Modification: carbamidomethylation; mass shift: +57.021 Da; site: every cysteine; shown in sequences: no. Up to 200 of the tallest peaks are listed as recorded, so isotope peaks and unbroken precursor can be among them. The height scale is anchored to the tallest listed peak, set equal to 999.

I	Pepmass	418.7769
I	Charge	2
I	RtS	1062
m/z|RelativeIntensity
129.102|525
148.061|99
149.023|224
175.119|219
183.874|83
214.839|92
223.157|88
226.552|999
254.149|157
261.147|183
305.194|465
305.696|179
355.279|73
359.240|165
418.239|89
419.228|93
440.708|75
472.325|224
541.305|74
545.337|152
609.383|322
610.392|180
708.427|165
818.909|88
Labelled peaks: {"305.19": "y5^2+", "609.38": "y5", "472.33": "y4", "175.12": "y1", "610.39": "y5 isotope", "305.70": "y5^2+ isotope", "359.24": "y3"}
Peptide call: KVHIALR - high
Mass error: +0.0 ppm
Bonds covered: 4 of 6
Neutral mass: 835.539 Da

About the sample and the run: Species sampled: Fervidobacterium changbaicum. Experimental condition: strain: CBS-1; genome: CP026721. Cleavage enzyme: trypsin. Instrument used: Orbitrap Exploris 480.